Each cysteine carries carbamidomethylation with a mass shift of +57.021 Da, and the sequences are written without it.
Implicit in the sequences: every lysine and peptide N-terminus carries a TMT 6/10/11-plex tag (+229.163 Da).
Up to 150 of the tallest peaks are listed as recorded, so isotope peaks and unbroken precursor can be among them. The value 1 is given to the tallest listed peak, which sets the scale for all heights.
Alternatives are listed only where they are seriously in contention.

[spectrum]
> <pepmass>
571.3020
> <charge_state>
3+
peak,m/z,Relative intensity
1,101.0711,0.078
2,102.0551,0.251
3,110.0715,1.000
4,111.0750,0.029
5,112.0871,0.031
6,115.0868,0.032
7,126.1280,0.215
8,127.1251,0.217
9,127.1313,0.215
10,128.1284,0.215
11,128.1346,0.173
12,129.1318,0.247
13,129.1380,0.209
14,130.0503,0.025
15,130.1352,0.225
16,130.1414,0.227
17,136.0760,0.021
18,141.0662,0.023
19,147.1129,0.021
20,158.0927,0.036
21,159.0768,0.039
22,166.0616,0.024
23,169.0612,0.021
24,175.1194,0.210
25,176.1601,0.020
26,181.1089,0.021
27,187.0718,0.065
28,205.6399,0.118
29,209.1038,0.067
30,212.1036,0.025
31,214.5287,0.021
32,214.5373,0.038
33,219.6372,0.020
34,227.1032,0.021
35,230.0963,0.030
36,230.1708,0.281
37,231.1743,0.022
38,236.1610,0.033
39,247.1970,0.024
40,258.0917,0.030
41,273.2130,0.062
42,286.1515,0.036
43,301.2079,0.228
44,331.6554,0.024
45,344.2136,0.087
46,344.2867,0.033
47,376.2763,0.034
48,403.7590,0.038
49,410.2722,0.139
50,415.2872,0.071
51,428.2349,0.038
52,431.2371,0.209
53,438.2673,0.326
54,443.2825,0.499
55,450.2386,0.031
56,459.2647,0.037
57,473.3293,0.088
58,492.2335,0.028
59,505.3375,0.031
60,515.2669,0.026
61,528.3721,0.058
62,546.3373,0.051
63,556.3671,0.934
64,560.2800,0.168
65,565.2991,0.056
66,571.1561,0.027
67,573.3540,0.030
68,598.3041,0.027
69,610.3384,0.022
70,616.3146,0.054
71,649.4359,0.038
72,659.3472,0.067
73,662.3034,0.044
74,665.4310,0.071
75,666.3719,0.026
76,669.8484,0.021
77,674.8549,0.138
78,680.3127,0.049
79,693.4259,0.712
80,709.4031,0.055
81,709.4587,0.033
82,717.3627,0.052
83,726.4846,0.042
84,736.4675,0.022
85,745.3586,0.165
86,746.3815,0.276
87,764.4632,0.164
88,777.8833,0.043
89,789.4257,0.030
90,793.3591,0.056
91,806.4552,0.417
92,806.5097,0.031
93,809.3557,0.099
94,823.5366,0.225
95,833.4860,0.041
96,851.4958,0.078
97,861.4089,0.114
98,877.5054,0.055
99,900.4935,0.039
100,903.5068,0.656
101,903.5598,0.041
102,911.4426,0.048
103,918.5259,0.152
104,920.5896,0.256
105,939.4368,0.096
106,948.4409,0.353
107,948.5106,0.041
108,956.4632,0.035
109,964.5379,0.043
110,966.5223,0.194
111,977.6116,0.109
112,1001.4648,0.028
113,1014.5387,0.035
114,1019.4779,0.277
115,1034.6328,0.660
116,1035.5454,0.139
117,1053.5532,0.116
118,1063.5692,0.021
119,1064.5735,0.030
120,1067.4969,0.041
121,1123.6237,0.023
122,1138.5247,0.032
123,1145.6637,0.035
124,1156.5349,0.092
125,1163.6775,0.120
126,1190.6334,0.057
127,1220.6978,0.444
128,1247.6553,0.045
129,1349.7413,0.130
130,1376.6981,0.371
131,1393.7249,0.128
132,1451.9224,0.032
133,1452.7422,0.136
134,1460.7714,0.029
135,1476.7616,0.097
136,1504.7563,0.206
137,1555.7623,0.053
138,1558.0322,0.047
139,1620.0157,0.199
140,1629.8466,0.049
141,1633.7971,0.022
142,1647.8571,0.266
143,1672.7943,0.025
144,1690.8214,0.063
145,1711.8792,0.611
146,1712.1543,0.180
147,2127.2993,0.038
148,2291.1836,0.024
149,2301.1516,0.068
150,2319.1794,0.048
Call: NVIHASDSVEGAQR
How sure: 99%
Mods: only the fixed ones
Formula: C68[13C]4H119N22[15N]O25
Calculated mass: 1710.8852 Da
Error: -0.6 ppm
Cleavages seen: 12 of 13
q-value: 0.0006
Species: Homo sapiens
Precursor neutral mass: 1710.884 Da
Residues whose order the peaks leave open: A12-Q13
Ions assigned: {"101.0711": "immonium Q", "102.0551": "immonium E", "110.0715": "immonium H", "111.0750": "immonium H iso1", "112.0871": "immonium R-NH3", "126.1280": "reporter", "127.1251": "reporter", "127.1313": "reporter", "128.1284": "reporter", "128.1346": "reporter", "129.1318": "reporter", "129.1380": "reporter", "130.1352": "reporter", "130.1414": "reporter", "158.0927": "y1-NH3", "175.1194": "y1", "230.1708": "whole tag", "231.1743": "whole tag iso1", "286.1515": "y2-NH3", "344.2136": "b1", "415.2872": "a2", "431.2371": "y4", "443.2825": "b2", "528.3721": "a3", "556.3671": "b3", "560.2800": "y5", "565.2991": "p-H2O³⁺", "659.3472": "y6", "665.4310": "a4", "669.8484": "b11²⁺", "693.4259": "b4", "736.4675": "a5", "746.3815": "y7", "764.4632": "b5", "833.4860": "b6-H2O", "851.4958": "b6", "861.4089": "y8", "948.4409": "y9", "948.5106": "b7-H2O", "966.5223": "b7", "1001.4648": "y10-H2O", "1019.4779": "y10", "1035.5454": "b8-H2O", "1053.5532": "b8", "1138.5247": "y11-H2O", "1156.5349": "y11"}

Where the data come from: The sample under study is from Homo sapiens. The sample: strain: iPSC line with NKX2-1 GFP and SFTPC tdTomato reporters; material: iPSC-derived alveolar epithelial type 2 cells; genotype: doxycycline-inducible KRAS G12D in AAVS1; extract: whole proteome; tmt mix: doxycycline vs vehicle. The proteins had been digested by trypsin. Acquired on Q Exactive HF-X. Charge deconvolution was applied to those fragments whose charge was readable.